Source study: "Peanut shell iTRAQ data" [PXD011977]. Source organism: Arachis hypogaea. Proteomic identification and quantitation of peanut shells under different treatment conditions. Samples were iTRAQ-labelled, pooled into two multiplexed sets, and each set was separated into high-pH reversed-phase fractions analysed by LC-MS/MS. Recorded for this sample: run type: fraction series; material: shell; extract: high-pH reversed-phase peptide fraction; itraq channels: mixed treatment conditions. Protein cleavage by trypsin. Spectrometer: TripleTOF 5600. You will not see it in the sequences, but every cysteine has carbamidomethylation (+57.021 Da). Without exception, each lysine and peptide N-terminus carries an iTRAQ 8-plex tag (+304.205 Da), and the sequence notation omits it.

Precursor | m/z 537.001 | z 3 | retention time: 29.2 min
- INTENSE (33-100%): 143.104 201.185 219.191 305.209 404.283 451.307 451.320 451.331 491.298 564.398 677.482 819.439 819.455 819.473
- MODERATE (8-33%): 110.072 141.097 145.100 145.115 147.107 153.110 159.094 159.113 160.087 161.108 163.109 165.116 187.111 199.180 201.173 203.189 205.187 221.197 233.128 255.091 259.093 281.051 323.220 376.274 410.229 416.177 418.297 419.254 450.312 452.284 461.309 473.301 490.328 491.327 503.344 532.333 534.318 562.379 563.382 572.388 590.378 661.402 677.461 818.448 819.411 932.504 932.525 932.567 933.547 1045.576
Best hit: VSVNDIIIK [confident]
Chemical formula: C59[13C]14H129N17[15N]2O20; Bond coverage: 6 of 8; Source protein: Acetyltransferase component of pyruvate dehydrogenase complex (Ahy_B09g098673, A0A444XRV9); Residues: 457-465; Species: Arachis hypogaea; Precursor neutral mass: 1607.981 Da; Residues whose order the peaks leave open: S2-V3, N4-D5
Fragment matches: 451.32 -> y1, 564.40 -> y2, 677.48 -> y3, 404.28 -> b1, 590.38 -> b3, 819.46 -> b5, 932.53 -> b6, 473.30 -> b2-H2O, 562.38 -> a3, 416.18 -> internal SVND, 305.21 -> tag ion